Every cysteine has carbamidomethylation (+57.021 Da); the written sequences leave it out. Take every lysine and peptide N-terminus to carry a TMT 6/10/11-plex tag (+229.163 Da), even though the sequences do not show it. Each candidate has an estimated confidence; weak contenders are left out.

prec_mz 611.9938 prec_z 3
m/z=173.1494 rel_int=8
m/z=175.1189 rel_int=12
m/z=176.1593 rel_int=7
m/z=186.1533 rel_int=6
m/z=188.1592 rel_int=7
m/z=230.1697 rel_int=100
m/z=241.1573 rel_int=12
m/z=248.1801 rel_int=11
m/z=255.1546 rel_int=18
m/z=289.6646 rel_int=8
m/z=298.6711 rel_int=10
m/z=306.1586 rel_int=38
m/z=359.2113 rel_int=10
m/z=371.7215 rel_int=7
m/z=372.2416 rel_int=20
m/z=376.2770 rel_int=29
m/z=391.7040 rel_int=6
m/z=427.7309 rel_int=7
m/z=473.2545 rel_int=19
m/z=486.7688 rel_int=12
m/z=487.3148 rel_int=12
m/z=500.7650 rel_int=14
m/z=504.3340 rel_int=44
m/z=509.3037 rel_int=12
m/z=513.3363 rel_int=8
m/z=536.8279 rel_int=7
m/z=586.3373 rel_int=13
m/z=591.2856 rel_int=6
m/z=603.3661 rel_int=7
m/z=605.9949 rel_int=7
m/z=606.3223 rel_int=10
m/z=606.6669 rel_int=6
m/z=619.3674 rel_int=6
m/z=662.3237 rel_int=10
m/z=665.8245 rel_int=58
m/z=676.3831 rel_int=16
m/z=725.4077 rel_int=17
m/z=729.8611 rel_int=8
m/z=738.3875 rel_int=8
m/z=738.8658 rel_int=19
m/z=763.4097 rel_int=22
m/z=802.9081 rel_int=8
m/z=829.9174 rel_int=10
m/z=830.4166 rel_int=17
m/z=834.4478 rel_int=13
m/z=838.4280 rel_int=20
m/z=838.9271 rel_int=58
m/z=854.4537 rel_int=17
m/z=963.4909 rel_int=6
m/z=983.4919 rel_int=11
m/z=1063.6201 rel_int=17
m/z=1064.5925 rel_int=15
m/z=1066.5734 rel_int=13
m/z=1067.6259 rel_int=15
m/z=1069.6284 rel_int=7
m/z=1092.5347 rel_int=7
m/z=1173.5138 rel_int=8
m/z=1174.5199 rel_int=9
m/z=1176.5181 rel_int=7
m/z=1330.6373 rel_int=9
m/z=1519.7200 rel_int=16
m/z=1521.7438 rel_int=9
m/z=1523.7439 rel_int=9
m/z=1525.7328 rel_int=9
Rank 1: ENLREEASGDQK
Reliability: confident, 99%
Molecular formula: C70[13C]8H130N20[15N]2O28
Calculated mass: 1832.9634 Da
Precursor error: -2.1 ppm
Intensity explained: 48%
Species: Homo sapiens
Stretches of unproven order: none
Explained peaks: 230.1697 intact tag, 359.2113 b1, 371.7215 b4²⁺, 376.2770 y1, 427.7309 b5-NH3²⁺, 473.2545 b2, 500.7650 b6²⁺, 504.3340 y2, 586.3373 b3, 605.9949 prec-H2O³⁺, 606.3223 prec-NH3³⁺, 619.3674 y3, 665.8245 b10²⁺, 676.3831 y4, 725.4077 b4-NH3, 729.8611 b11²⁺, 738.3875 y11²⁺, 763.4097 y5, 834.4478 y6, 854.4537 b5-NH3, 963.4909 y7, 983.4919 b6-NH3, 1092.5347 y8, 1330.6373 b10

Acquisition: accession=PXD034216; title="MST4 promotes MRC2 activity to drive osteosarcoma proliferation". Sample origin: Homo sapiens. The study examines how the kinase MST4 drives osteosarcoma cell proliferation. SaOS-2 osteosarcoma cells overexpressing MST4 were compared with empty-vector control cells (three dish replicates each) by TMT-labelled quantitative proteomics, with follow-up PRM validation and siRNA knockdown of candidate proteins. Recorded for this sample: strain: SaOS-2; material: osteosarcoma cells; tmt mix: MST4 overexpression and empty vector control, three replicates each. The proteins had been digested by trypsin. Acquisition details: instrument Orbitrap Fusion, fragmentation HCD.